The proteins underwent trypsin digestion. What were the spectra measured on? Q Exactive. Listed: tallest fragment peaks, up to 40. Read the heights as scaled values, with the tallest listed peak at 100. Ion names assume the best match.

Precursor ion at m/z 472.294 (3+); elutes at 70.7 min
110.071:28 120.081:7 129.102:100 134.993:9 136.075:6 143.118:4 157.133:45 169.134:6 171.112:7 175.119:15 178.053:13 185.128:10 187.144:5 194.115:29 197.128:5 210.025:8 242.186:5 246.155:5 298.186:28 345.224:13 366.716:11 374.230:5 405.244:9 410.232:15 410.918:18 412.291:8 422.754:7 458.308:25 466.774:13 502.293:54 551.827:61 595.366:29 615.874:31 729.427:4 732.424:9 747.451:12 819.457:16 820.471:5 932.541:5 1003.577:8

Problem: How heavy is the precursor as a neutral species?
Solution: Subtract 1.00728 from the m/z and multiply the result by 3: 1413.860 Da.

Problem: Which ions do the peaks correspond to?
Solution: y1 +R (175.119); y2 +A (246.155); y3 +V (345.224); y4 +L (458.308); y5 +H (595.366); y5(2+) (298.186); y6 +H (732.424); y6(2+) (366.716); y7 +S (819.457); y7(2+) (410.232); y8 +L (932.541); y8(2+) (466.774); y9 +A (1003.577); y9(2+) (502.293); y10(2+) +V (551.827); y11(2+) +K (615.874); y11(3+) (410.918); b2 +AL (185.128); b4 +KV (412.291); a2 (157.133); internal-VA-CO (143.118); internal-VA (171.112); internal-LK (242.186); H immonium (110.071)

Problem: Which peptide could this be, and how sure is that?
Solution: ALKVALSHHLVAR (almost certain)